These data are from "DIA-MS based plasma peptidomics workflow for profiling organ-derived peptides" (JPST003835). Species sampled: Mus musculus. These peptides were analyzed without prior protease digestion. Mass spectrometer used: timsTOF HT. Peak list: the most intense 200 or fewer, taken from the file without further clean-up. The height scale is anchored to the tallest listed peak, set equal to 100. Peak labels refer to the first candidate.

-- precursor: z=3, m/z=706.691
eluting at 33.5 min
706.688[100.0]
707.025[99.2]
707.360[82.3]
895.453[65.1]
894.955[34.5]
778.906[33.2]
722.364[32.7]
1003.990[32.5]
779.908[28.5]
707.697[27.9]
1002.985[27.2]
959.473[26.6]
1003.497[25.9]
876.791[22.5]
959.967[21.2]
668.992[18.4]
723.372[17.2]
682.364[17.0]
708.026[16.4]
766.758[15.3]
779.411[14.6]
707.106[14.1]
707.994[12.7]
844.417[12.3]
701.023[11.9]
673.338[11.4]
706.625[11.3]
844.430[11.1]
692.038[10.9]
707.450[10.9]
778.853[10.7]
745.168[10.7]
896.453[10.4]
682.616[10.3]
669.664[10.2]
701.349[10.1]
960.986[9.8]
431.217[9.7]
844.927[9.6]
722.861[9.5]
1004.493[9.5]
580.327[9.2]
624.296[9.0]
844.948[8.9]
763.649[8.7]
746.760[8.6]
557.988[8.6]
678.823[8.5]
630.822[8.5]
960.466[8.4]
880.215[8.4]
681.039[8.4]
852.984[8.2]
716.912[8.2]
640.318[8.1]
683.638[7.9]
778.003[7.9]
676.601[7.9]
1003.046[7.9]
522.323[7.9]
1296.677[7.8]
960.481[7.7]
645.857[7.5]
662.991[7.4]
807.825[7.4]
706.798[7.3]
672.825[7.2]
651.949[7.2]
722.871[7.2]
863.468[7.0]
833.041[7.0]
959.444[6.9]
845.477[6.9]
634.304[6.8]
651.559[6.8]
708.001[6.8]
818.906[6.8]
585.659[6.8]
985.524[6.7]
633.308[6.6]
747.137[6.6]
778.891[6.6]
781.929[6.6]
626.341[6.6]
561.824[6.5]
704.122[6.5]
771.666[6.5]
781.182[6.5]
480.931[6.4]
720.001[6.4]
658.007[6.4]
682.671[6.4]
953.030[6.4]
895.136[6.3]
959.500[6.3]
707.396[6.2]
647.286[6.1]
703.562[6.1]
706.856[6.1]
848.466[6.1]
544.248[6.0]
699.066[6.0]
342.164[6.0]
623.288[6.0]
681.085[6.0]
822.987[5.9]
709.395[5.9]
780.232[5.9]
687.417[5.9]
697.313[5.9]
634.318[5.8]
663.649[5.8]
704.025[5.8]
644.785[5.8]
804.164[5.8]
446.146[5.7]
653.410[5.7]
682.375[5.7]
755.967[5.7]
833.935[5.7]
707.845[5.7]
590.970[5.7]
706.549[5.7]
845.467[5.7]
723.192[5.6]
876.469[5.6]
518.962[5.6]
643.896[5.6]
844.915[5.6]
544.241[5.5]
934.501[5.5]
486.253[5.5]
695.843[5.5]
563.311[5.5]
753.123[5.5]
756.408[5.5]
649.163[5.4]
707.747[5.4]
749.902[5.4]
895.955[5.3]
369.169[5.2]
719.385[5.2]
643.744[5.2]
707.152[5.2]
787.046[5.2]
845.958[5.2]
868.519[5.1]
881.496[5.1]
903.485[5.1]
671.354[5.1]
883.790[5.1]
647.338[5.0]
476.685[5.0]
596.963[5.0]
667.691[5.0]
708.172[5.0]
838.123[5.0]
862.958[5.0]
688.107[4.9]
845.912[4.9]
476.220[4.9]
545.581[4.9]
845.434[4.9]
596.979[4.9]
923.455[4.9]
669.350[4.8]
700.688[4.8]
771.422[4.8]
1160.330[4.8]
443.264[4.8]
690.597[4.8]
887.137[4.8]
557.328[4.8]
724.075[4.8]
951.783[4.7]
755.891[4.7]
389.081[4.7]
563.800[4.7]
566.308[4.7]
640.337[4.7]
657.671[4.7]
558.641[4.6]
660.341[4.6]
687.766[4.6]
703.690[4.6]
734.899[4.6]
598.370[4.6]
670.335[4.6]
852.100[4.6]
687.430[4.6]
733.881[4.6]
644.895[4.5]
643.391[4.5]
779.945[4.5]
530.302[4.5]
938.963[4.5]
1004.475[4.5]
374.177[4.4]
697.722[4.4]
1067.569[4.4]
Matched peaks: y10++ at 623.288, y11++ +V at 672.825, y12++ +V at 722.364, y13++ +L at 778.906, y14++ +M at 844.430, y15++ +T at 894.955, y16++ +E at 959.473, y17++ +S at 1002.985, y17+++ at 668.992, b4 at 431.217, b5-H2O at 544.241, b7-H2O at 756.408, precursor-H2O+++ at 700.688, precursor-NH3+++ at 701.023, precursor+++ at 706.688, precursor+++ 13C at 707.025, precursor+++ 13C2 at 707.360, precursor+++ 13C3 at 707.697, y12++ 13C at 722.861, y12++ 13C at 722.871, y13++ 13C at 779.411, y14++ 13C at 844.927, y14++ 13C2 at 845.434, y15++ 13C at 895.453, y15++ 13C2 at 895.955, y15++ 13C3 at 896.453, y16++ 13C at 959.967, y16++ 13C2 at 960.466
Assignment: LSETMLVVHMPRFRTEDG
Estimated confidence: probable, 90%
Modifications: none; Bond coverage: 8 of 17; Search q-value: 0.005; From protein: Antithrombin-III (Serpinc1, P32261); Residues: 344-361; Measured neutral mass: 2117.051 Da